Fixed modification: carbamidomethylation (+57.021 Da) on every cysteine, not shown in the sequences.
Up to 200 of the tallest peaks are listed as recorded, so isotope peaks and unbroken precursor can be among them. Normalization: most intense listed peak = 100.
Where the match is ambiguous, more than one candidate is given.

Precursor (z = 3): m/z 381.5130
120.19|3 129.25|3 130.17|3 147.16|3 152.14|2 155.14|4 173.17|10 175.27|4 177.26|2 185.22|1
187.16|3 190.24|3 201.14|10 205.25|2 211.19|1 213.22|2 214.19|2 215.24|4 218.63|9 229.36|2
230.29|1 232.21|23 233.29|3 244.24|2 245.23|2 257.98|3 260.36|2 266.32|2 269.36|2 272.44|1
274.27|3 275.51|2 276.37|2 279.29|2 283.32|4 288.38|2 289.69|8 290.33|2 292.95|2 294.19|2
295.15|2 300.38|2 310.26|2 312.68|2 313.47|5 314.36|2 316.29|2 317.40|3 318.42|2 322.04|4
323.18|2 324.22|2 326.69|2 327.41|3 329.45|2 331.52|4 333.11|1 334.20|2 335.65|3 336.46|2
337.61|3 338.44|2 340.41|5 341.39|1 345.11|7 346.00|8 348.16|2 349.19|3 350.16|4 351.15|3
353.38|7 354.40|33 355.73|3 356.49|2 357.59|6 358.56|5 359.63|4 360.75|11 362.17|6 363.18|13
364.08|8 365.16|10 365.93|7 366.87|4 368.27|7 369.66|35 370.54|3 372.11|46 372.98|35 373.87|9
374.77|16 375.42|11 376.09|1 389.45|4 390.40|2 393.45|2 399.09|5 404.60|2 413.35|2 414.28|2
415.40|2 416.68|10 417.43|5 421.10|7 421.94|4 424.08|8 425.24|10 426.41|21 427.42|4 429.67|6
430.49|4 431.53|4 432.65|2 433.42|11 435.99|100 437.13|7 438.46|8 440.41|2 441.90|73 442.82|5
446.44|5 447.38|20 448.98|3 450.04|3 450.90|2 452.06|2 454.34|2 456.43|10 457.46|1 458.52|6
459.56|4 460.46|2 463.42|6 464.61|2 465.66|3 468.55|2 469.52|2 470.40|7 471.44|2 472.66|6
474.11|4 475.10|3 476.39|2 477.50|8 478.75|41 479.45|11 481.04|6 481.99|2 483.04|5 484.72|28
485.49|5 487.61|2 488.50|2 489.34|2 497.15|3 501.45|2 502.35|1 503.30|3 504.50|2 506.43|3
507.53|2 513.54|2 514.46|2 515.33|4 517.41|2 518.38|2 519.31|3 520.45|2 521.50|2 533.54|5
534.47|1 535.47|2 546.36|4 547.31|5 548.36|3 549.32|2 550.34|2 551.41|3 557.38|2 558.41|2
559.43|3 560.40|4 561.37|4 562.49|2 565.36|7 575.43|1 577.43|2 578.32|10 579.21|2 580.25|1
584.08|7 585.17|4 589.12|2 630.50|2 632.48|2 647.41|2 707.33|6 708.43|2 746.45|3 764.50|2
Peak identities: 218.63 (y4 2+); 232.21 (y2); 289.69 (b5 2+); 354.40 (b6 2+); 435.99 (y4); 437.13 (y4 isotope); 447.38 (b8-H2O 2+); 456.43 (b8 2+); 479.45 (y8 2+); 484.72 (b9 2+); 565.36 (y5); 578.32 (b5); 579.21 (b5 isotope); 707.33 (b6); 708.43 (b6 isotope)
Top candidate: KGNYDEGFGR
Confidence: 0.99
Modifications: none | Molecular formula: C49H71N15O17 | Calculated mass: 1141.5152 Da | Precursor mass error: +1.7 ppm | Share of listed intensity explained: 24% | Taxon: Magallana gigas | Observed mass: 1141.517 Da

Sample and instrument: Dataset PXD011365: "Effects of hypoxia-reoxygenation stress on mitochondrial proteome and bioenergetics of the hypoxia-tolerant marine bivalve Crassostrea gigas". Sampled organism(s): Magallana gigas. Sample conditions: material: gill mitochondria; extract: phosphoprotein-enriched mitochondrial proteins. The proteins were cleaved with trypsin. The peptide ions were fragmented by CID. Fragment m/z values are accurate only to about 0.5.